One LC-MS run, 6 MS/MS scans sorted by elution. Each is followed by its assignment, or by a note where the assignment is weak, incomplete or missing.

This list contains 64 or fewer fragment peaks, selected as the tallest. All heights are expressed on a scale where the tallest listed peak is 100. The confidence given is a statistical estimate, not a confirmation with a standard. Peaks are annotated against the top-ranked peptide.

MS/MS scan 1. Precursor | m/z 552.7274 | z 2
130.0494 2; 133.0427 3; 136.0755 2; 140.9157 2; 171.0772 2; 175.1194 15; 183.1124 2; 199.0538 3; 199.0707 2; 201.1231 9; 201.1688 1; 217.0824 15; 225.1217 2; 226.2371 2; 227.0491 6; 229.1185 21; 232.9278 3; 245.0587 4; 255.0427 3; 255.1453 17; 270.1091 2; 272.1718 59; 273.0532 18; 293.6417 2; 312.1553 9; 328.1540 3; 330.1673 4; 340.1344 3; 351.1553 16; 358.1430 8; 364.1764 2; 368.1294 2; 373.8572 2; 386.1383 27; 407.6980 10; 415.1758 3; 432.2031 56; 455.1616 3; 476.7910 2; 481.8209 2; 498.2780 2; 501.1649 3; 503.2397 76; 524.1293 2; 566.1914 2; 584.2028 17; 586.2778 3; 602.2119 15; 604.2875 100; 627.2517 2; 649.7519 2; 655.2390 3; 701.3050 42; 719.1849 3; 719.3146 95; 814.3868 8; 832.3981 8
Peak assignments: 175.1194: y1; 272.1718: y2; 432.2031: y3; 503.2397: y4; 604.2875: y5; 719.3146: y6; 832.3981: y7; 273.0532: b2; 386.1383: b3; 501.1649: b4; 602.2119: b5; 255.1453: y2-NH3; 415.1758: y3-NH3; 586.2778: y5-H2O; 293.6417: y5-H2O++; 701.3050: y6-H2O; 351.1553: y6-H2O++; 814.3868: y7-H2O; 407.6980: y7-H2O++; 255.0427: b2-H2O; 368.1294: b3-H2O; 584.2028: b5-H2O; 655.2390: b6-H2O; 245.0587: a2; 358.1430: a3; 199.0707: internal DT-H2O; 201.1231: internal LD-CO; 217.0824: internal DT; 229.1185: internal LD; 312.1553: internal LDT-H2O; 330.1673: internal LDT; 133.0427: imm C(cam)
Candidate sequences: {"C(+39.99)ELDTAC(+57.02)PR": "more likely than not, 75%", "something else": "less likely, 25%"}
Measured neutral mass: 1103.440 Da

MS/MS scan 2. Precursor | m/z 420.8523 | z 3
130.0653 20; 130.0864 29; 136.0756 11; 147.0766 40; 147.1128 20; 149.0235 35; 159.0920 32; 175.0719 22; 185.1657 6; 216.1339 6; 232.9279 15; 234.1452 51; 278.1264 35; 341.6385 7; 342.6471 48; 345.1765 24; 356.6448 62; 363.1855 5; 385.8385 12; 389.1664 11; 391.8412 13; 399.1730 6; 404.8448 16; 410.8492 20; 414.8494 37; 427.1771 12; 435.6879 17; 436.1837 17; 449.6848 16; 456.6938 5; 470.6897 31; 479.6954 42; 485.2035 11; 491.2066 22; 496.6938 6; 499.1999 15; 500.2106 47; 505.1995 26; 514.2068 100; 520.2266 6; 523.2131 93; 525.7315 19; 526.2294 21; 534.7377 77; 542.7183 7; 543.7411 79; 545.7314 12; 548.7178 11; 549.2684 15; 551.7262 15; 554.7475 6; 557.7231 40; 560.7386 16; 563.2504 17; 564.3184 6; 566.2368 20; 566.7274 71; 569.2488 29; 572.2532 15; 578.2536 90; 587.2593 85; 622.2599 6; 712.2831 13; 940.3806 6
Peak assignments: 147.1128: y1; 234.1452: y2; 363.1855: y3; 549.2684: y4; 543.7411: y9++; 587.2593: y10++; 391.8412: y10+++; 175.0719: b2; 712.2831: b7; 130.0864: y1-NH3; 216.1339: y2-H2O; 345.1765: y3-H2O; 534.7377: y9-H2O++; 578.2536: y10-H2O++; 147.0766: a2; 414.8494: precursor-H2O+++; 159.0920: imm W
Candidate sequences: {"SSSGLLEWESK with a calcium ion in place of two protons (+37.947 Da) (unlocalised)": "highly likely, 90%"}
Measured neutral mass: 1259.535 Da

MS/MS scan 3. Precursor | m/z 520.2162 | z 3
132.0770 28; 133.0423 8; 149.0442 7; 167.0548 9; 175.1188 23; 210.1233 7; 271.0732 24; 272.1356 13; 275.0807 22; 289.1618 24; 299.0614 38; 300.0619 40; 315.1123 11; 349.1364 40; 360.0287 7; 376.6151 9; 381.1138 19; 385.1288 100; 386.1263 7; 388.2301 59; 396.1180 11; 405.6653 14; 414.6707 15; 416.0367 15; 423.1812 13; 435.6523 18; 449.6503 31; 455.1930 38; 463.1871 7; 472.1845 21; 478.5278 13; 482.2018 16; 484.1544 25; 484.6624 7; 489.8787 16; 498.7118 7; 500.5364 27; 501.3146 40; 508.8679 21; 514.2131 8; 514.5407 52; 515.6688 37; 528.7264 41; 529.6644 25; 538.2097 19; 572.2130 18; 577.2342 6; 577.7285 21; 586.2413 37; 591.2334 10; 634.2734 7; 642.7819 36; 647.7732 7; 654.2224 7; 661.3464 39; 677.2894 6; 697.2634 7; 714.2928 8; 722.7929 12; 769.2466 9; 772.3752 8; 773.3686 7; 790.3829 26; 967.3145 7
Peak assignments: 175.1188: y1; 289.1618: y2; 388.2301: y3; 501.3146: y4; 661.3464: y5; 790.3829: y6; 472.1845: y7++; 528.7264: y8++; 586.2413: y9++; 642.7819: y10++; 722.7929: y11++; 482.2018: y11+++; 275.0807: b2; 769.2466: b6; 272.1356: y2-NH3; 772.3752: y6-H2O; 577.2342: y9-H2O++; 577.7285: y9-NH3++; 634.2734: y10-NH3++; 514.2131: precursor-H2O+++; 514.5407: precursor-NH3+++; 133.0423: imm C(cam)
Candidate sequences: {"NC(+57.02)IDIDEC(+57.02)LVNR with a calcium ion in place of two protons (+37.947 Da); the site is not settled": "highly likely, 90%"}
Measured neutral mass: 1557.627 Da

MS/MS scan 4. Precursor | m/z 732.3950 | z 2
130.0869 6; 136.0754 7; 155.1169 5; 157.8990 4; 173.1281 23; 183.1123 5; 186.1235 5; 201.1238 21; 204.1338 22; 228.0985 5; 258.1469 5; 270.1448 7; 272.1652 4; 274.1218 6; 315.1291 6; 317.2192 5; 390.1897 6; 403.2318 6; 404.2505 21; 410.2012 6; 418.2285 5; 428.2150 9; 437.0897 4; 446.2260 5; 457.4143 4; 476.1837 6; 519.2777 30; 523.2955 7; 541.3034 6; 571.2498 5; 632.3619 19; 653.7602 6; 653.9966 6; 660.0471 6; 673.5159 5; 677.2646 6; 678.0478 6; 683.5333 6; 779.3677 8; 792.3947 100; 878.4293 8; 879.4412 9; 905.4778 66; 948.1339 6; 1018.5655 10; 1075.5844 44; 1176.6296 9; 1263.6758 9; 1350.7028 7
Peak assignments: none
Candidate sequences: not identified
Measured neutral mass: 1462.775 Da

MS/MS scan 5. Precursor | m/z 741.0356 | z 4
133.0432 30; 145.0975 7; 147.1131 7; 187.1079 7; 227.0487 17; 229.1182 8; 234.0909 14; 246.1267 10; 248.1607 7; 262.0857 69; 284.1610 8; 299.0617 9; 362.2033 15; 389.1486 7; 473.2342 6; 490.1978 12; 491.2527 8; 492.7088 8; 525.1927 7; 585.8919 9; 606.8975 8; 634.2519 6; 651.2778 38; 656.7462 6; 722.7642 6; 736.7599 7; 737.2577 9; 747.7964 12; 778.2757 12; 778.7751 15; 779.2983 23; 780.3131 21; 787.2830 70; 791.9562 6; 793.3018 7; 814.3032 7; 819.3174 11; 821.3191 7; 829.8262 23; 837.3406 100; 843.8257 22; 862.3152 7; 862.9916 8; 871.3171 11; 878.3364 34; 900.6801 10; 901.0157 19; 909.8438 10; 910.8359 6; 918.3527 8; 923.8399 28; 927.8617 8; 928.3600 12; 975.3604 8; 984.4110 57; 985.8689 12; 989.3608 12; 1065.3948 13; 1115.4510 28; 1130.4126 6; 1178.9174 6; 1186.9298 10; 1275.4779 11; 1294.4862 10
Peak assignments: none
Candidate sequences: no reliable match
Measured neutral mass: 2960.113 Da

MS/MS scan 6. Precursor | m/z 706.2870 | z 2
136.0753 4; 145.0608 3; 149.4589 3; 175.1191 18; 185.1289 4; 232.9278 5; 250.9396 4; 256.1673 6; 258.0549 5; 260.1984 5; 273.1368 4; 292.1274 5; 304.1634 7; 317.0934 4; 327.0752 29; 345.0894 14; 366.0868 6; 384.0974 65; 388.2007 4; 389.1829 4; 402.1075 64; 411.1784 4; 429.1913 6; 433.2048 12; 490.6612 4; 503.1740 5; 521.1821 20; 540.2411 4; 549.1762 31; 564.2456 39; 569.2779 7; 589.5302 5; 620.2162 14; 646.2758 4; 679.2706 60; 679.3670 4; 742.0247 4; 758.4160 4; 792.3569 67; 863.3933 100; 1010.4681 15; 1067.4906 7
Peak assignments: 175.1191: y1; 304.1634: y2; 433.2048: y3; 564.2456: y4; 679.2706: y5; 792.3569: y6; 863.3933: y7; 1010.4681: y8; 1067.4906: y9; 258.0549: b2; 345.0894: b3; 402.1075: b4; 549.1762: b5; 620.2162: b6; 327.0752: b3-H2O; 384.0974: b4-H2O; 317.0934: a3; 521.1821: a5; 145.0608: internal SG; 185.1289: internal AL; 292.1274: internal SGF
Candidate sequences: {"C(+57.02)N(-17.03)SGFALDMEER": "more likely than not, 75%", "something else": "less likely, 25%"}
Measured neutral mass: 1410.559 Da

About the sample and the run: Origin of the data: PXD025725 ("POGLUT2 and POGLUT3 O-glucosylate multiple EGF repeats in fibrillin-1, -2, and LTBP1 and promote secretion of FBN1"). The sample is from Homo sapiens. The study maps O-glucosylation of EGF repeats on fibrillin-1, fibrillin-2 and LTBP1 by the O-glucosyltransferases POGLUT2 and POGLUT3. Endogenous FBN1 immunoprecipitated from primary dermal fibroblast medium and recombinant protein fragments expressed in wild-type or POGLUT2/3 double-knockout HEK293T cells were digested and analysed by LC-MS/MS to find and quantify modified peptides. Experimental condition: strain: HEK293T; material: recombinant protein purified from conditioned medium; genotype: wild type; protein: FBN2 N-terminal fragment. Protease: trypsin. Acquired on Q Exactive with HCD.